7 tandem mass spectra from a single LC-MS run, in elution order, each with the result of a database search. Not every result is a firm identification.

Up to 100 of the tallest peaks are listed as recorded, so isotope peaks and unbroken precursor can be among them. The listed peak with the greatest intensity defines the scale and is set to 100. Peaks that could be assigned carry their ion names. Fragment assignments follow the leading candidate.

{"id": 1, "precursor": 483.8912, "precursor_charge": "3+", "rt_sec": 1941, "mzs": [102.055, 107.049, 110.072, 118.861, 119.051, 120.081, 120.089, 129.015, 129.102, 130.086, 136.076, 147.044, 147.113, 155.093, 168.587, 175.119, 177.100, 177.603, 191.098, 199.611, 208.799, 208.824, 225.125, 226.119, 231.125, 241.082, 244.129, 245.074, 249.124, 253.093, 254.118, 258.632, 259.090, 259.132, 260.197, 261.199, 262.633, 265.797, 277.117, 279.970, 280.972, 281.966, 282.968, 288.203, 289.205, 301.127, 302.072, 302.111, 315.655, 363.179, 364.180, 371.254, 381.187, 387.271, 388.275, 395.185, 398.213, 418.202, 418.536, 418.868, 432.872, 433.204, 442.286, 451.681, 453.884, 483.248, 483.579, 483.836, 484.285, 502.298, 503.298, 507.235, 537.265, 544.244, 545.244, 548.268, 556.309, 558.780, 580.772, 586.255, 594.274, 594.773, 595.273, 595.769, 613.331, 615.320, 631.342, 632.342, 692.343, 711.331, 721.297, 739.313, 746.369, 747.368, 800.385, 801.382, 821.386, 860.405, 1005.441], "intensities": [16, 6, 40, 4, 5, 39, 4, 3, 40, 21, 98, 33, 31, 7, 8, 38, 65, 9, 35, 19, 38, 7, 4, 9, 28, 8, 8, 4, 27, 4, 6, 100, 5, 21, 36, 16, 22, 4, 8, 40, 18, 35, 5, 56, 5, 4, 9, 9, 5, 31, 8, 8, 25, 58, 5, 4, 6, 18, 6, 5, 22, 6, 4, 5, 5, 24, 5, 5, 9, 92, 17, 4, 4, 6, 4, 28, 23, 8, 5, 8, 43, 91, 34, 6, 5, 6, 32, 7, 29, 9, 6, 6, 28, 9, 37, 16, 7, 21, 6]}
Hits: no reliable match

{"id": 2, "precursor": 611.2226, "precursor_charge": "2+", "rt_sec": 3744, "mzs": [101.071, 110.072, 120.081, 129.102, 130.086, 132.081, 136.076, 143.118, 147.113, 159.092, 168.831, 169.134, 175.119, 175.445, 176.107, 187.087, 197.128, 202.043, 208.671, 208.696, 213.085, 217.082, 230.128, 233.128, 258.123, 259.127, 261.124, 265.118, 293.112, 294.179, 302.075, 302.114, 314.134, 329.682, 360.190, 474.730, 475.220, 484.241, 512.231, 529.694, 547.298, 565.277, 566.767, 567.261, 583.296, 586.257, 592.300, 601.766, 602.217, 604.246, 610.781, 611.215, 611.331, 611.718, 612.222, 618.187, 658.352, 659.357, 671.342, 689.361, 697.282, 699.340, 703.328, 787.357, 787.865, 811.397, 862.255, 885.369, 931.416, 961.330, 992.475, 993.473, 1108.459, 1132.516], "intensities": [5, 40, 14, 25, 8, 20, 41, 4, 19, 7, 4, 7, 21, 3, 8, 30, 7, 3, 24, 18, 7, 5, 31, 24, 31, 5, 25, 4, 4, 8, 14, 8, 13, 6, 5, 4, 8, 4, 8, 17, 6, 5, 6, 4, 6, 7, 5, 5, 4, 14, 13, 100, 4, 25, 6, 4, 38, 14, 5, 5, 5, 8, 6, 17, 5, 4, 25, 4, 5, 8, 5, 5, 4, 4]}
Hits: no reliable match

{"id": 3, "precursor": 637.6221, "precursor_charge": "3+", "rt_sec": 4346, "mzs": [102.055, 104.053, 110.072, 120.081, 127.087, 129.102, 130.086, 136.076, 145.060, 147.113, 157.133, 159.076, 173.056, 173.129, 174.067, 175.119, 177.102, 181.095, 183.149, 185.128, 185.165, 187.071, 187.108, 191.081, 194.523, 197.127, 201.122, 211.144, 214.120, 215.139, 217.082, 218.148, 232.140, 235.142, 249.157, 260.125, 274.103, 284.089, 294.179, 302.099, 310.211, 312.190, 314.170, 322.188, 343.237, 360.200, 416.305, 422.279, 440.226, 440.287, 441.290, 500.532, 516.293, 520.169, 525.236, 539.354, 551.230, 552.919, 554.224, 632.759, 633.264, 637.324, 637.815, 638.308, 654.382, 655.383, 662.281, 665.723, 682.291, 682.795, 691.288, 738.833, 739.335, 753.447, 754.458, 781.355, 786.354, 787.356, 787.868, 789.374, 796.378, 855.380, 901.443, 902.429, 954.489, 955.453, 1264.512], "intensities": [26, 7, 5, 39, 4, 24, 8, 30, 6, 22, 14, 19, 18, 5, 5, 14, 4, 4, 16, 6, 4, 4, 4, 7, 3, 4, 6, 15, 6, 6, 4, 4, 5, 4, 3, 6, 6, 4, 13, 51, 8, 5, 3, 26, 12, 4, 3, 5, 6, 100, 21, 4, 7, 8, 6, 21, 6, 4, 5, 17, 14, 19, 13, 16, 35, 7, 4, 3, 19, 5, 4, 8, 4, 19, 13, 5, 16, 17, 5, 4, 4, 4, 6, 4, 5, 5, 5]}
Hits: unidentified

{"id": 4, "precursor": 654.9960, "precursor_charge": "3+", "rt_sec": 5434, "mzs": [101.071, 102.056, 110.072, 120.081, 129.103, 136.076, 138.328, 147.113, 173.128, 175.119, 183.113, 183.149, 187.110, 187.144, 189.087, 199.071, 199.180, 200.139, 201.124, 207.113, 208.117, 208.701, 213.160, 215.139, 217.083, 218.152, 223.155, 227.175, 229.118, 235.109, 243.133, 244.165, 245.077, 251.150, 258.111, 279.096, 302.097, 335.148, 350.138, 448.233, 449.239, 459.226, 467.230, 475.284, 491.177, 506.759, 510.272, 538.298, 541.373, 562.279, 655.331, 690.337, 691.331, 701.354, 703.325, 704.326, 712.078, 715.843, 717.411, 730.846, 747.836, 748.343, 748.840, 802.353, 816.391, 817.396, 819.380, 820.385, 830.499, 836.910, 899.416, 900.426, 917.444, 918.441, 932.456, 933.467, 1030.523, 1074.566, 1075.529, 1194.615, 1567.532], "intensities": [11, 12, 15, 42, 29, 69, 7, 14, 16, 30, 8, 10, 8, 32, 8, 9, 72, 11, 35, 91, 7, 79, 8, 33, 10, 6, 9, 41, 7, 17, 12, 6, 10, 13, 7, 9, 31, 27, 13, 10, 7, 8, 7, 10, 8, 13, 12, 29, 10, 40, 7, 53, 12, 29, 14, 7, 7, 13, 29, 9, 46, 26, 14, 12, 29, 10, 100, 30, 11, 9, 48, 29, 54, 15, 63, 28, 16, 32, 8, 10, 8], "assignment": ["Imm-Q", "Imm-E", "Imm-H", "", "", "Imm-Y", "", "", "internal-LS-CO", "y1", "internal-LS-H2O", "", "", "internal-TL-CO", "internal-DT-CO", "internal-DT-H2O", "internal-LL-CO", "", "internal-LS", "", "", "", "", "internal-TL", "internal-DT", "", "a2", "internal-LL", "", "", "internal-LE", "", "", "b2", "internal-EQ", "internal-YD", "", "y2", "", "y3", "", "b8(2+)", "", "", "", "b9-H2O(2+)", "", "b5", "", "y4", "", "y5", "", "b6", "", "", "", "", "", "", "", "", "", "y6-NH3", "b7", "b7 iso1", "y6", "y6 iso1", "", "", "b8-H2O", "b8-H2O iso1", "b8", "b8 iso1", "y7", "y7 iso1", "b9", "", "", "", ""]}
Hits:
#1 HLSSLYDTLLEQNLC[Carbamidomethyl]R picked at isotope +1 (confidence 90%)
Molecular formula: C84H136N24O28S | Calculated monoisotopic mass: 1960.9677 Da

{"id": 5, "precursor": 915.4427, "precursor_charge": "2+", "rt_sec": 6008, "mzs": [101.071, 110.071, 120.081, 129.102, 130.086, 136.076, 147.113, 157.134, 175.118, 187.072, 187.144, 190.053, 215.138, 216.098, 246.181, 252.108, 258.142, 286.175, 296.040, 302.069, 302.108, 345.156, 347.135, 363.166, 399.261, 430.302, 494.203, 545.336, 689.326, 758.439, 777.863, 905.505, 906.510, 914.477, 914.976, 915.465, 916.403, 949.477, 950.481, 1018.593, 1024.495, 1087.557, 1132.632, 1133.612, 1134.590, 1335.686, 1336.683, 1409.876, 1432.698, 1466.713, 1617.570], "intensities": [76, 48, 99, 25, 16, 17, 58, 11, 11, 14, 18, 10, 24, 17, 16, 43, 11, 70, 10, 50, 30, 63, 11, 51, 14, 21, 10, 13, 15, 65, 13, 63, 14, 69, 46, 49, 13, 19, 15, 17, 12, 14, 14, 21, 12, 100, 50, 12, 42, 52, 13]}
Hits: none found

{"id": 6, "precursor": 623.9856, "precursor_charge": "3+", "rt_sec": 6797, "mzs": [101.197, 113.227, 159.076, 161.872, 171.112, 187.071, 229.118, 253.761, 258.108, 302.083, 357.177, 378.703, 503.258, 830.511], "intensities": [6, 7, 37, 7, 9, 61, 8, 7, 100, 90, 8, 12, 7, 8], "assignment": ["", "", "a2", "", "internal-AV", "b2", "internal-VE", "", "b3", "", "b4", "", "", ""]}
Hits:
#1 ADAVEAENQRGSPSVIAR (confidence 55%)

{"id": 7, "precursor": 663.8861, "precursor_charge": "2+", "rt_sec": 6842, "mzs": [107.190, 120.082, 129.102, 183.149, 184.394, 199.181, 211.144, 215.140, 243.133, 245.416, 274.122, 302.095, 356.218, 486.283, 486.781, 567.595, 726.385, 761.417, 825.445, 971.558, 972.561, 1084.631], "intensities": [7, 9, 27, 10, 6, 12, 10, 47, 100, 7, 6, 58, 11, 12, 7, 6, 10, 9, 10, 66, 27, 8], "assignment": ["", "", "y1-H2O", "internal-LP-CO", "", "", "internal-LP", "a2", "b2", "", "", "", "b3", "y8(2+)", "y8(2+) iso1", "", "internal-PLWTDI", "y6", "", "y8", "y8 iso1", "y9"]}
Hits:
#1 IELPLWTDIVK (confidence 75%)

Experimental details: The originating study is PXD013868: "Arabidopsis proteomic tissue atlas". organism=Arabidopsis thaliana. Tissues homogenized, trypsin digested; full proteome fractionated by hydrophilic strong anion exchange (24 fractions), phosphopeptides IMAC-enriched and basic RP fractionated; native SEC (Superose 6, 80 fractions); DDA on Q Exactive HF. Recorded for this sample: strain: Columbia-0; genotype: wild type. Peptides were generated by digestion with trypsin. Mass spectrometer Q Exactive HF, fragmentation HCD.